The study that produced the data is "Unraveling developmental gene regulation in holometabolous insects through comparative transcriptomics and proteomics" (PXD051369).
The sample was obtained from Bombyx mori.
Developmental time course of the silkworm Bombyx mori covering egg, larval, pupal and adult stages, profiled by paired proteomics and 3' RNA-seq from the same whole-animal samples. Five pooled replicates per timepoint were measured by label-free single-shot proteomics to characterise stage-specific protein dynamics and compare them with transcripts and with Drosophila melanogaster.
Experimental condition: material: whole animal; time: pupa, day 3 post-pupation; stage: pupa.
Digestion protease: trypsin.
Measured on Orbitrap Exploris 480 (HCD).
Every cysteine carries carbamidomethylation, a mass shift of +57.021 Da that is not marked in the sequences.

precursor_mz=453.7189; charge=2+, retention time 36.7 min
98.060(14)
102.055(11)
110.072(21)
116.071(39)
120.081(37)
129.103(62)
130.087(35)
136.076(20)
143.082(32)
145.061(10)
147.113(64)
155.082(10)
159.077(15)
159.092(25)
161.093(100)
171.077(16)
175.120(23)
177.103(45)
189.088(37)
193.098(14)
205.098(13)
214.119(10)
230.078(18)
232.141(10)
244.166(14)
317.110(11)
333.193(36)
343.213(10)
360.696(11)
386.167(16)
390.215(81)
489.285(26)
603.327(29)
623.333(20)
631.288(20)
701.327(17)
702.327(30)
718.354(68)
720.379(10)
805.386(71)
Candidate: TSDNVGWK
Chance of being right: 99%
Mods: none; Molecular formula: C39H59N11O14; Precursor mass error: -1.2 ppm; Share of listed intensity explained: 63%; Bonds covered: 7 of 7; Protein: 30K protein 9 (692452, H9J4M5)
Ions assigned: {"129.10": "y1-H2O", "130.09": "y1-NH3", "147.11": "y1", "159.09": "imm W", "161.09": "a2", "171.08": "b2-H2O", "189.09": "b2", "214.12": "internal-NV", "230.08": "internal-DN", "317.11": "internal-SDN", "333.19": "y2", "386.17": "internal-DNVG", "390.22": "y3", "489.29": "y4", "603.33": "y5", "701.33": "y6-NH3", "718.35": "y6", "805.39": "y7"}